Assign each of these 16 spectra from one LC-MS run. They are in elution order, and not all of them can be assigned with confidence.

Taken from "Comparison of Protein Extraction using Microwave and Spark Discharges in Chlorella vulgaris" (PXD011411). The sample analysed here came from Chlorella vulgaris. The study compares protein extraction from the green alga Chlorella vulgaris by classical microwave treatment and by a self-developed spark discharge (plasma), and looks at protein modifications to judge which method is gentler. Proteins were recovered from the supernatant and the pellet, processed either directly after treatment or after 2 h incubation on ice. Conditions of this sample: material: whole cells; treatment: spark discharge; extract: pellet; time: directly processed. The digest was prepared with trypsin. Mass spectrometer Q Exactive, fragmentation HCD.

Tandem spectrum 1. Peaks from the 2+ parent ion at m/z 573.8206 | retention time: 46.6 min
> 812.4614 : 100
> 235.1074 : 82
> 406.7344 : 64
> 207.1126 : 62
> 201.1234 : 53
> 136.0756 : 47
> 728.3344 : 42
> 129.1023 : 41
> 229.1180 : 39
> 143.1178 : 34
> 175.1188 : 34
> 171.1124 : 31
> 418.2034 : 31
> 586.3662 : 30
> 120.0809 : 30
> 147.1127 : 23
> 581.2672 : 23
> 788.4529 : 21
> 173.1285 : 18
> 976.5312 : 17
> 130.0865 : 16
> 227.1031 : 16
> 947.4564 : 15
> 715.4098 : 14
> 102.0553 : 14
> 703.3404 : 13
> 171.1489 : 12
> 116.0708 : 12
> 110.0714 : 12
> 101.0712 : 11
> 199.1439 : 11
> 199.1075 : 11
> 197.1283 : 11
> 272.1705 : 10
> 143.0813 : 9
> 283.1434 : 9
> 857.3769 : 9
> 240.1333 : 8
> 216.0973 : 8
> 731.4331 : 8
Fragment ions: 175.1188 y1, 272.1705 y2, 586.3662 y5, 715.4098 y6, 812.4614 y7, 406.7344 y7^2, 235.1074 b2, 207.1126 a2, 197.1283 internal VP, 199.1075 internal PE-CO, 227.1031 internal PE, 102.0553 Imm-E, 136.0756 Imm-Y
Best hit: AYVPESVKPR with an M+1 precursor
Conf.: firm, 99%
Elemental formula: C52H84N14O15 | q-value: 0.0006 | Taxon: Chlorella vulgaris | Stretches of unproven order: A1-Y2, S6-K8

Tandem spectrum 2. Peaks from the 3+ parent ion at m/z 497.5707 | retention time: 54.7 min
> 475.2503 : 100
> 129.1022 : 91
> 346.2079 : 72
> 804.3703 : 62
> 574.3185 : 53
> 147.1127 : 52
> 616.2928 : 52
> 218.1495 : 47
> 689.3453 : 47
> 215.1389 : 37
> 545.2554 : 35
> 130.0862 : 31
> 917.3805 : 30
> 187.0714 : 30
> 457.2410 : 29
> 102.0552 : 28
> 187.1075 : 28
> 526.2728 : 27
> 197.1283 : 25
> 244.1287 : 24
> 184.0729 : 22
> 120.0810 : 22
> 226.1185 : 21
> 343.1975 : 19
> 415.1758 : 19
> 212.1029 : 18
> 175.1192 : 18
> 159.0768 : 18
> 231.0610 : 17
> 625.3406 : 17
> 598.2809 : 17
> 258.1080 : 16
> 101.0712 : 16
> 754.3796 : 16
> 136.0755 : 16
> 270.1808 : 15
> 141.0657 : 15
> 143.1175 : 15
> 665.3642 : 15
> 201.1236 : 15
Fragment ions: 147.1127 y1, 218.1495 y2, 346.2079 y4, 475.2503 y5, 574.3185 y6, 689.3453 y7, 804.3703 y8, 244.1287 b2, 343.1975 b3, 545.2554 b5, 616.2928 b6, 917.3805 b9, 129.1022 y1-H2O, 130.0862 y1-NH3, 201.1236 y2-NH3, 457.2410 y5-H2O, 226.1185 b2-H2O, 598.2809 b6-H2O, 159.0768 internal N[Deamidated]A-CO, 187.0714 internal N[Deamidated]A, 187.1075 internal VS, 231.0610 internal DD, 258.1080 internal N[Deamidated]AA, 102.0552 Imm-E
Best hit: DKVSN[Deamidated]AADDVEGAAK
Conf.: firm, 98%
Elemental formula: C60H99N17O27 | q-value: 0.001 | Stretches of unproven order: D1-K2, S4-N5, G12-A13

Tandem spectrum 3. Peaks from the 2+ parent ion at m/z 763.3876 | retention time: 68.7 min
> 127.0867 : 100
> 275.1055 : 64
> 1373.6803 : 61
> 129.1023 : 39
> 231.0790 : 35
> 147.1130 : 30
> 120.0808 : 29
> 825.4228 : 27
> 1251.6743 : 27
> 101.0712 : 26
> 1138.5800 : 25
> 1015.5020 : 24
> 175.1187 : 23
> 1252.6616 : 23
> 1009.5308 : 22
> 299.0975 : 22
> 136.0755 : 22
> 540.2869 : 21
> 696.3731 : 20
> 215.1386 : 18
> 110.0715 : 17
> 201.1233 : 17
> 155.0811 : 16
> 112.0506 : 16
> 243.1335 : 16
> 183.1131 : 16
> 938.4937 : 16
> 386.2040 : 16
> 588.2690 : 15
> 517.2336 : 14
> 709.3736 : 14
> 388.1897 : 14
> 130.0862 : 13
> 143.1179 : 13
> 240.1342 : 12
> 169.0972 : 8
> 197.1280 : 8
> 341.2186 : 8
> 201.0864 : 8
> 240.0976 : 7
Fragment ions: 147.1130 y1, 540.2869 y4, 696.3731 y6, 825.4228 y7, 938.4937 y8, 1009.5308 y9, 1138.5800 y10, 1251.6743 y11, 275.1055 b2, 388.1897 b3, 517.2336 b4, 588.2690 b5, 129.1023 y1-H2O, 130.0862 y1-NH3, 386.2040 y3-NH3, 101.0712 Imm-Q, 110.0715 Imm-H
Best hit: [Delta:H(2)C(2)]-TM[Oxidation]LEAIEGVHQQK
Conf.: good, 85%
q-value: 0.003 | Taxon: Chlorella vulgaris | Stretches of unproven order: T1-M2, G8-V9, H10-Q12

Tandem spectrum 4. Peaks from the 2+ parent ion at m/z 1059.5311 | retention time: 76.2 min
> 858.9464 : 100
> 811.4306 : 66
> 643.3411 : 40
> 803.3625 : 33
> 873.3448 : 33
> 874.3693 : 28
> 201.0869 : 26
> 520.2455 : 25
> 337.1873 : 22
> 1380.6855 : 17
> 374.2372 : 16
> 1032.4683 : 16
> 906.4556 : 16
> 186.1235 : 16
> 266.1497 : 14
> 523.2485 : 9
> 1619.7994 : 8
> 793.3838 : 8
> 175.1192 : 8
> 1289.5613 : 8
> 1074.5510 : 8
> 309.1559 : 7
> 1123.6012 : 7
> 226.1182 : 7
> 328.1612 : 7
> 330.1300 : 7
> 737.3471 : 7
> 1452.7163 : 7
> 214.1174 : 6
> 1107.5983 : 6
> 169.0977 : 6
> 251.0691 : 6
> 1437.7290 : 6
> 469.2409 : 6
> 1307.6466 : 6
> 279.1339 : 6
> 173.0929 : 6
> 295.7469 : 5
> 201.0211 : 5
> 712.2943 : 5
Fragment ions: 374.2372 y4, 643.3411 y7, 811.4306 y9, 1123.6012 y13, 858.9464 y20^2, 201.0869 b2, 330.1300 b3, 737.3471 b8, 173.0929 a2, 169.0977 internal AP, 226.1182 internal APG, 266.1497 internal APP, 337.1873 internal APPA, 523.2485 internal PPAAGE
Best hit: AEEAPPAAGEAGAALPAPGDGGIK with an M+1 precursor
Conf.: good, 90%
Elemental formula: C91H145N25O33 | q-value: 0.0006 | Taxon: Chlorella vulgaris | Stretches of unproven order: A1-E2, P5-A8, G9-A11, G12-L15, P16-A17, P18-D20, G21-K24

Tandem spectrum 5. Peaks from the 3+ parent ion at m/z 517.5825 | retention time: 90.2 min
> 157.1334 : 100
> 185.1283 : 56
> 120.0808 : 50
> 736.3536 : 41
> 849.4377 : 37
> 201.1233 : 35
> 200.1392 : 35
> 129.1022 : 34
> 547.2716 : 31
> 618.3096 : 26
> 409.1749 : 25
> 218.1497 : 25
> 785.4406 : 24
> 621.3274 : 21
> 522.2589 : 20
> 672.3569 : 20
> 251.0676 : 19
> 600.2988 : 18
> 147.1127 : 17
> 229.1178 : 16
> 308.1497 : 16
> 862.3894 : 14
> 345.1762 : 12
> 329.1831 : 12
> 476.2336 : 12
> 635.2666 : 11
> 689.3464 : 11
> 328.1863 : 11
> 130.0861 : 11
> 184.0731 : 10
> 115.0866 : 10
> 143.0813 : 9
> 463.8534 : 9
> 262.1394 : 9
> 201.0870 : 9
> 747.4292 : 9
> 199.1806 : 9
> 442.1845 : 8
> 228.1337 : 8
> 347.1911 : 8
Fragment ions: 147.1127 y1, 218.1497 y2, 347.1911 y3, 476.2336 y4, 547.2716 y5, 618.3096 y6, 689.3464 y7, 345.1762 y7^2, 228.1337 b2, 600.2988 b5, 862.3894 b7, 129.1022 y1-H2O, 130.0861 y1-NH3, 201.1233 y2-NH3, 329.1831 y3-H2O, 200.1392 a2, 120.0808 Imm-F
Best hit: [Carbamidomethyl]-GLKEDFDAAAEEAK
Conf.: fair, 70%

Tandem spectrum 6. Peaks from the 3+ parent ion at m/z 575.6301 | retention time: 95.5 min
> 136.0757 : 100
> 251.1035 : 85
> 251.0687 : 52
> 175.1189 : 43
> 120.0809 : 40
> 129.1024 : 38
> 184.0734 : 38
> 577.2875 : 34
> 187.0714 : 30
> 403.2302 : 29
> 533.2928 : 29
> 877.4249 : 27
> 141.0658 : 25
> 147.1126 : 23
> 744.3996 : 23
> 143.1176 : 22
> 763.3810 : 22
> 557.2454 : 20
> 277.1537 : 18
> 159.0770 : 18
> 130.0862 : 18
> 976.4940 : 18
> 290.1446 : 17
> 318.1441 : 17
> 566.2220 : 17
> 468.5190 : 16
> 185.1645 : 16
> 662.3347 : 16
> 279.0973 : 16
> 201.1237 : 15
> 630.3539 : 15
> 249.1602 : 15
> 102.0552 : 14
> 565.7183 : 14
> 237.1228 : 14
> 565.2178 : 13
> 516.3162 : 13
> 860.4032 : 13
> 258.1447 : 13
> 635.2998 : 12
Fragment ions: 147.1126 y1, 533.2928 y5, 662.3347 y6, 763.3810 y7, 877.4249 y8, 976.4940 y9, 187.0714 b2, 635.2998 b6, 129.1024 y1-H2O, 130.0862 y1-NH3, 258.1447 y2-H2O, 860.4032 y8-NH3, 159.0770 a2, 102.0552 Imm-E, 136.0757 Imm-Y
Best hit: ADATYLIVNTEGSIEK with an M+1 precursor
Conf.: firm, 99%
Elemental formula: C75H122N18O28 | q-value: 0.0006 | Taxon: Chlorella vulgaris | Stretches of unproven order: A1-D2, A3-L6, G12-E15

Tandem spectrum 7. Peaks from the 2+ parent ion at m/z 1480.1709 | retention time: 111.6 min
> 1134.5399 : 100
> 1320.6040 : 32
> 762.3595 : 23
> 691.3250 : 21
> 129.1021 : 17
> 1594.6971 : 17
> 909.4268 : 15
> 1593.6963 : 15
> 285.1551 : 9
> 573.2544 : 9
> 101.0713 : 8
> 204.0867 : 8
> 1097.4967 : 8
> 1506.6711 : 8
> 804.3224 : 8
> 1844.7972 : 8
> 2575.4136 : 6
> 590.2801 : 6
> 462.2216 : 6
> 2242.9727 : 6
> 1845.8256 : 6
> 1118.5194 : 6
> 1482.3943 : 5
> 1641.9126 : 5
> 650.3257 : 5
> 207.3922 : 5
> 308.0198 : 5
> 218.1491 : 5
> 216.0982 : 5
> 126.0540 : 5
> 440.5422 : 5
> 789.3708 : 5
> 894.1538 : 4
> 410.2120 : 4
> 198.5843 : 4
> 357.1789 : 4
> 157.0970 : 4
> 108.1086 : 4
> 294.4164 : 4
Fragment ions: 218.1491 y2, 462.2216 y4, 590.2801 y5, 691.3250 y6, 762.3595 y7, 909.4268 y8, 1134.5399 y11, 1320.6040 y13, 1506.6711 y14, 1593.6963 y15, 157.0970 b2, 285.1551 b3, 573.2544 y5-NH3, 1097.4967 b11-H2O, 129.1021 a2, 216.0982 internal QS, 101.0713 Imm-Q, 1594.6971 y15 isotope
Best hit: GVQSTEDSPTLSYSWGEPGAFATQDEAK with an M+1 precursor
Conf.: good, 90%
Elemental formula: C128H188N32O49 | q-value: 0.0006 | Taxon: Chlorella vulgaris | Stretches of unproven order: G1-V2, S4-Y13, G16-E17, P18-A20, D25-E26, A27-K28

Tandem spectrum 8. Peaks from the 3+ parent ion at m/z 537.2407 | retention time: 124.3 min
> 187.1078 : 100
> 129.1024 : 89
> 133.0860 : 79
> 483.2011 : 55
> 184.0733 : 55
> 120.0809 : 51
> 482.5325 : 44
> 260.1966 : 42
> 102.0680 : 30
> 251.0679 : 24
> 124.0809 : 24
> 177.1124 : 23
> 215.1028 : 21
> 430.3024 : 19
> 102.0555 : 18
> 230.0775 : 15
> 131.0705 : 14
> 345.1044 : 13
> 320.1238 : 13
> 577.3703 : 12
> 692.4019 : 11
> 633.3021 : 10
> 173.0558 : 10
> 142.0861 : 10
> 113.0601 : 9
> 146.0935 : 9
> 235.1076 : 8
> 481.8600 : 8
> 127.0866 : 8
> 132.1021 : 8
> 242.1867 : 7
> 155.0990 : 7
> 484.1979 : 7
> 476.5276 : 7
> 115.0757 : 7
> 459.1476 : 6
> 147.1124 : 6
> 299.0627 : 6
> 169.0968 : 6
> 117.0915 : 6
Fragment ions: 132.1021 y1, 260.1966 y2, 430.3024 y4, 577.3703 y5, 692.4019 y6, 215.1028 b2, 242.1867 y2-H2O, 187.1078 a2, 230.0775 internal DGG, 320.1238 internal DFG, 345.1044 internal DND, 102.0555 Imm-E, 120.0809 Imm-F
Best hit: DVDGGDNDEDFGLKL with an M+1 precursor
Conf.: good, 90%
Elemental formula: C67H101N17O29 | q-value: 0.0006 | Taxon: Chlorella vulgaris | Stretches of unproven order: D1-V2, D3-E9, G12-L13

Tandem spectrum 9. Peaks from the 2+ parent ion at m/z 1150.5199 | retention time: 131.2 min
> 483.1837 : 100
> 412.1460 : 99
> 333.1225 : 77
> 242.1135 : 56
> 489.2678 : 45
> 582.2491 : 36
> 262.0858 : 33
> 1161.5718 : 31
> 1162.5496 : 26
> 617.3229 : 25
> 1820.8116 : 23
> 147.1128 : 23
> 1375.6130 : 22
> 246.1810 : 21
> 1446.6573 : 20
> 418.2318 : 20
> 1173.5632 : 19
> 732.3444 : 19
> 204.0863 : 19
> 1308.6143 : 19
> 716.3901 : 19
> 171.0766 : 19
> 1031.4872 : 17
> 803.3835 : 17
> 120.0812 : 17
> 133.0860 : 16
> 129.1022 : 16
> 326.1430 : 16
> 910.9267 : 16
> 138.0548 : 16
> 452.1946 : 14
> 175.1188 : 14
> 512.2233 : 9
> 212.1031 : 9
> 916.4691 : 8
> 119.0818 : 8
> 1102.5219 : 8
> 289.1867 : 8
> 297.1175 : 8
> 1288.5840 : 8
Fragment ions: 147.1128 y1, 246.1810 y2, 418.2318 y4, 489.2678 y5, 716.3901 y8, 1161.5718 y12, 1308.6143 y13, 262.0858 b2, 333.1225 b3, 129.1022 y1-H2O, 326.1430 internal PNN, 512.2233 internal PNNW, 120.0812 Imm-F
Best hit: TC[Carbamidomethyl]AFPNNWFGC[Carbamidomethyl]DIGAVAGDVK with an M+1 precursor
Conf.: tentative, 45%
Competing matches: TC[Carbamidomethyl]AFPN[Deamidated]NWFGC[Carbamidomethyl]DIGAVAGDVK - speculative, 20%; TC[Carbamidomethyl]AFPNN[Deamidated]WFGC[Carbamidomethyl]DIGAVAGDVK - speculative, 20%
The extra dalton could be deamidation or an isotope peak.
Taxon: Chlorella vulgaris

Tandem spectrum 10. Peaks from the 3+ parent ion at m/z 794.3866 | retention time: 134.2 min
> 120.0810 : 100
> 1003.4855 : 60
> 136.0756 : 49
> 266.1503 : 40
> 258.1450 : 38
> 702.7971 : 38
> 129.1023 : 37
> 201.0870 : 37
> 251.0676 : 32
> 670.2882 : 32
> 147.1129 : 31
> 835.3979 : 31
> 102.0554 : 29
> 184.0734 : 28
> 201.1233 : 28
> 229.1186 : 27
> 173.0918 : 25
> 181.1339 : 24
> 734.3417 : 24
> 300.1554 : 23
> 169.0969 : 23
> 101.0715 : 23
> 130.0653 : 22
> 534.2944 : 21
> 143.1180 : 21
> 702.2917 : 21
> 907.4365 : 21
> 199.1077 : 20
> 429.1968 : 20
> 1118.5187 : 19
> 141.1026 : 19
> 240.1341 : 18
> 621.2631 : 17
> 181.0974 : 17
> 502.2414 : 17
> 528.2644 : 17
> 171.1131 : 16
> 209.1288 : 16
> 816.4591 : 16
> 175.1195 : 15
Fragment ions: 147.1129 y1, 734.3417 y6, 835.3979 y7, 1003.4855 y9, 502.2414 y9^2, 1118.5187 y10, 201.0870 b2, 300.1554 b3, 429.1968 b4, 528.2644 b5, 129.1023 y1-H2O, 258.1450 y2-H2O, 173.0918 a2, 101.0715 Imm-Q, 102.0554 Imm-E, 120.0810 Imm-F
Best hit: AEVEVFEPTIFDPATGQWSEK with an M+1 precursor
Conf.: good, 90%
Elemental formula: C109H158N24O36 | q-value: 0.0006 | Taxon: Chlorella vulgaris | Stretches of unproven order: A1-E2, F6-F11, P13-A14, G16-E20

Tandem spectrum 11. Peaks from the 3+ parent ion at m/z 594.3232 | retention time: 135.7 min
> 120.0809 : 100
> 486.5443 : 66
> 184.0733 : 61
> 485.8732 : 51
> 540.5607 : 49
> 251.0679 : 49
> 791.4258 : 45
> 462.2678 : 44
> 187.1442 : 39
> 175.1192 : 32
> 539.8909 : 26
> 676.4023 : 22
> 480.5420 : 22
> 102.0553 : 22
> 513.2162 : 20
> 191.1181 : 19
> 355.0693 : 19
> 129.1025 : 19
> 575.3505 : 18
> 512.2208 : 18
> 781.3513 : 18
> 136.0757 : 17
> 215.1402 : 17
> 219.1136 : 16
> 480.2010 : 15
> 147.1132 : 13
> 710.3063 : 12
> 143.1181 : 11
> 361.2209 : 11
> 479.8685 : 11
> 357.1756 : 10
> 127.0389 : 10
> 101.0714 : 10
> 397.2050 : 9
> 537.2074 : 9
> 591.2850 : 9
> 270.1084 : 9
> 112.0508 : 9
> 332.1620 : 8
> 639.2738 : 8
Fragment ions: 175.1192 y1, 361.2209 y3, 462.2678 y4, 575.3505 y5, 676.4023 y6, 791.4258 y7, 219.1136 b2, 591.2850 b6, 191.1181 a2, 357.1756 internal AGLD, 120.0809 Imm-F
Best hit: FAGLDSLATIDTITSVR with an M+1 precursor
Conf.: firm, 99%
Elemental formula: C78H130N20O27 | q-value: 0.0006 | Taxon: Chlorella vulgaris | Stretches of unproven order: F1-A2, G3-S6, L7-I10, S15-V16

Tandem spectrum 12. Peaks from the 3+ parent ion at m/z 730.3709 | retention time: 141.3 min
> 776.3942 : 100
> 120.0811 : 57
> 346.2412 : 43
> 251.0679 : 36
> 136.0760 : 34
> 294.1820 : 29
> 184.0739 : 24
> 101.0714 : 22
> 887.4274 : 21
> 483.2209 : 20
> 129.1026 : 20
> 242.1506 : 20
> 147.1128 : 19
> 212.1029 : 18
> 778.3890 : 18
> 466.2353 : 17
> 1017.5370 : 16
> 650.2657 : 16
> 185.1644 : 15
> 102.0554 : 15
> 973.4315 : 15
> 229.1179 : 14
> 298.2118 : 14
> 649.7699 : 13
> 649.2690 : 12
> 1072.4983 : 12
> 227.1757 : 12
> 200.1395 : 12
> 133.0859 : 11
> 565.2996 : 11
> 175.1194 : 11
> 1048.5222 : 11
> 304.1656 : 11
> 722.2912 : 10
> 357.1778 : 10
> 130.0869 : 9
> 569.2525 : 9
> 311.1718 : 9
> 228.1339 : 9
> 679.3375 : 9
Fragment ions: 147.1128 y1, 294.1820 y2, 466.2353 y4, 565.2996 y5, 679.3375 y6, 776.3942 y7, 1017.5370 y9, 242.1506 b3, 357.1778 b4, 973.4315 b10, 1072.4983 b11, 129.1026 y1-H2O, 130.0869 y1-NH3, 887.4274 y8-NH3, 101.0714 a2, 212.1029 internal PN, 229.1179 internal LD, 311.1718 internal PNV, 483.2209 internal PNVGD, 102.0554 Imm-E, 120.0811 Imm-F
Best hit: AGLDLEGMEGVVLQPNVGDFK with an M+1 precursor
Conf.: firm, 99%
Elemental formula: C96H154N24O32S | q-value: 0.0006 | Taxon: Chlorella vulgaris | Stretches of unproven order: A1-L3, L5-G10, L13-Q14, G18-D19

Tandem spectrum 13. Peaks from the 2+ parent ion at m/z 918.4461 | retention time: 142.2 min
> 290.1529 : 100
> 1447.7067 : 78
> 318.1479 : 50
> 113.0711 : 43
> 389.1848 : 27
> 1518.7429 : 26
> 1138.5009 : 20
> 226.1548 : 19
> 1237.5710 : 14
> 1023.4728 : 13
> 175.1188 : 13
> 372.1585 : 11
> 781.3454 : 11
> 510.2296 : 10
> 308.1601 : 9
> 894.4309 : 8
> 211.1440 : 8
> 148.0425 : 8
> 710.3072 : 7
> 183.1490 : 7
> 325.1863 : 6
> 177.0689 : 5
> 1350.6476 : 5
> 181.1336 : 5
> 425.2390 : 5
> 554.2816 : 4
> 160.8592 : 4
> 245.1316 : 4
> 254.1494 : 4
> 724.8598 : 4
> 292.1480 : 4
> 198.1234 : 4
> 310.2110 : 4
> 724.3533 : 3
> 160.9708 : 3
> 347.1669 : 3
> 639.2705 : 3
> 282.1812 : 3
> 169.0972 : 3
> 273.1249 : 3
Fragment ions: 175.1188 y1, 347.1669 y3, 510.2296 y4, 639.2705 y5, 710.3072 y6, 781.3454 y7, 894.4309 y8, 1023.4728 y9, 1138.5009 y10, 1237.5710 y11, 1350.6476 y12, 1447.7067 y13, 724.3533 y13^2, 1518.7429 y14, 318.1479 b2, 389.1848 b3, 254.1494 b2-CH4SO, 325.1863 b3-CH4SO, 177.0689 a1, 290.1529 a2, 169.0972 internal AP, 183.1490 internal PL-CO, 211.1440 internal PL, 282.1812 internal IAP, 310.2110 internal PLV, 425.2390 internal PLVD, 554.2816 internal PLVDE, 724.8598 y13^2 isotope
Best hit: [Carbamidomethyl]-M[Oxidation]IAPLVDEIAAEYGDR
Conf.: tentative, 60%

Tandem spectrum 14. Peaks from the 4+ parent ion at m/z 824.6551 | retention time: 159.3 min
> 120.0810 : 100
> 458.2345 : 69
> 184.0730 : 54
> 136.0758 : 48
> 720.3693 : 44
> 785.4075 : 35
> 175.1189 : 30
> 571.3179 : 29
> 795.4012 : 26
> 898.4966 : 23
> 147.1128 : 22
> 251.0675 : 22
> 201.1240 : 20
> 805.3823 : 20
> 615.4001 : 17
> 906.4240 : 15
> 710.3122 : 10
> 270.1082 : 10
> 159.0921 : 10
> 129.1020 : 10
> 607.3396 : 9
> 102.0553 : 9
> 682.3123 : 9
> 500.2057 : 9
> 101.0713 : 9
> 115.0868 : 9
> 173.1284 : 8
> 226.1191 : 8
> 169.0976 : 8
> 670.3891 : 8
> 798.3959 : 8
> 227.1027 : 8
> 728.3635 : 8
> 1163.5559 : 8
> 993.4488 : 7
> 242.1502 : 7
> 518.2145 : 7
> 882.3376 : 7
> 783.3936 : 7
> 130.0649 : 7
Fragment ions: 175.1189 y1, 458.2345 y4, 571.3179 y5, 670.3891 y6, 785.4075 y7, 898.4966 y8, 518.2145 b5, 728.3635 b7, 500.2057 b5-H2O, 101.0713 a1, 102.0553 Imm-E, 136.0758 Imm-Y
Best hit: QSQSSPLSLEDQVASIYAGTN[Deamidated]GYLDVLPADR
Conf.: fair, 80%

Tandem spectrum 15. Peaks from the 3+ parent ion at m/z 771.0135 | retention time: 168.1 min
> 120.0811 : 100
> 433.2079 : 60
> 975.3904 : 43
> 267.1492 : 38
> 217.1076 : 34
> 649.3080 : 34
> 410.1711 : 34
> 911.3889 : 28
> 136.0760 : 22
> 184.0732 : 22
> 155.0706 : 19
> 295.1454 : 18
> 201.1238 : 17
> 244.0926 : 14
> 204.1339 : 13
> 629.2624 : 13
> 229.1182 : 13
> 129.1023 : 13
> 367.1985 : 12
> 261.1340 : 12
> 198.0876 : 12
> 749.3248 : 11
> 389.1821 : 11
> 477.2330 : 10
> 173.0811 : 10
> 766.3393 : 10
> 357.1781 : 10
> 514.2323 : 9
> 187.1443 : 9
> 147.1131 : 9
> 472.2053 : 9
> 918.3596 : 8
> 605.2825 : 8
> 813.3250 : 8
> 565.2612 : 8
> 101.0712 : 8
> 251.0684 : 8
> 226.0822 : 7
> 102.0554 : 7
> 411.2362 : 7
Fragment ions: 147.1131 y1, 204.1339 y2, 367.1985 y3, 514.2323 y4, 629.2624 y5, 918.3596 y7, 975.3904 y8, 295.1454 b2, 410.1711 b3, 766.3393 b6, 129.1023 y1-H2O, 565.2612 y5-CH4SO, 813.3250 y6-H2O, 911.3889 y8-CH4SO, 749.3248 b6-NH3, 267.1492 a2, 201.1238 internal DL-CO, 229.1182 internal DL, 244.0926 internal QD, 357.1781 internal DLQ, 472.2053 internal DLQD, 101.0712 Imm-Q, 102.0554 Imm-E, 120.0811 Imm-F, 136.0760 Imm-Y
Best hit: FFDLQDLENTIGSW[Oxidation]DM[Oxidation]YGK
Conf.: fair, 75%

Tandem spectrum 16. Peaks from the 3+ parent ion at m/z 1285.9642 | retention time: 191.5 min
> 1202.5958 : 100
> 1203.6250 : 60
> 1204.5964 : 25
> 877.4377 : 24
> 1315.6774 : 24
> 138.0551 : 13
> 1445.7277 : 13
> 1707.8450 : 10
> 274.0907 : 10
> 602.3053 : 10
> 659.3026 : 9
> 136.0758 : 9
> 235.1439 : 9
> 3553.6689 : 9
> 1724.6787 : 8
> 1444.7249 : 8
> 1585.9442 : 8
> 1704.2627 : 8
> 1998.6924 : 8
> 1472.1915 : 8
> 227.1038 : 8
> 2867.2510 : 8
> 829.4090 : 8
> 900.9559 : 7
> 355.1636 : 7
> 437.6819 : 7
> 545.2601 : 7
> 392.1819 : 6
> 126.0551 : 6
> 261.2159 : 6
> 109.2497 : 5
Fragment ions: 877.4377 y9, 1202.5958 y12, 1315.6774 y13, 1444.7249 y14, 659.3026 b8, 829.4090 b10, 227.1038 internal PE, 392.1819 internal YVE, 136.0758 Imm-Y, 1445.7277 y14 isotope
Best hit: ADGGSATVGITDFAQEELGDLVYVELPEVGSTVTAGER with an M+3 precursor
Conf.: tentative, 60%